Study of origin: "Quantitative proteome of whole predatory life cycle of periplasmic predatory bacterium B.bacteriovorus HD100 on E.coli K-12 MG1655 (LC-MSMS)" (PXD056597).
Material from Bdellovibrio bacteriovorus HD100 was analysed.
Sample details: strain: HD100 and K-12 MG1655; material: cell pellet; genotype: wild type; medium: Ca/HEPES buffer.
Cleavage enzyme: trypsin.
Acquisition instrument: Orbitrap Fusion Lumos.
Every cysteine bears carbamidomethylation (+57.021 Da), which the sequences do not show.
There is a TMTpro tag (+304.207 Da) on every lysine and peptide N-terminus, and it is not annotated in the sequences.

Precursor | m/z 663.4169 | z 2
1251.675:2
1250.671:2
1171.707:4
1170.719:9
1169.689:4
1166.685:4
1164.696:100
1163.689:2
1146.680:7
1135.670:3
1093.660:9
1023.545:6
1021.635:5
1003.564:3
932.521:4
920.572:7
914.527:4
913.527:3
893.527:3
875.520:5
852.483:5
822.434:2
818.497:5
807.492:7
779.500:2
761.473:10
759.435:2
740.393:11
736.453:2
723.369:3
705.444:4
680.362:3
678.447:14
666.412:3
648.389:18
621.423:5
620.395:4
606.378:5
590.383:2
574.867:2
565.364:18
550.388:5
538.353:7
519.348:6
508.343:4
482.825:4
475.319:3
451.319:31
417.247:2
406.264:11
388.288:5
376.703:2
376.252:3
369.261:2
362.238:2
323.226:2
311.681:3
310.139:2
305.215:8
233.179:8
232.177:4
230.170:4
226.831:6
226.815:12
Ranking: {"TLEGLGK": "99%"}
Modifications: only the fixed ones
Error: -1.4 ppm
Bonds covered: 6 of 6
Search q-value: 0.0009
Taxon: Bdellovibrio bacteriovorus
Assigned peaks:
  451.319 y(1)
  508.343 y(2)
  621.423 y(3)
  678.447 y(4)
  807.492 y(5)
  920.572 y(6)
  406.264 b(1)
  519.348 b(2)
  648.389 b(3)
  818.497 b(5)
  875.520 b(6)
  620.395 a(3)
  305.215 tag ion
Likely also present: AVM[+15.9949]EAQGSILTNK (3+), giving b(2) 475.319, y(2) 565.364, y(3) 666.412, y(4) 779.500, b(5) 822.434, y(8) 1164.696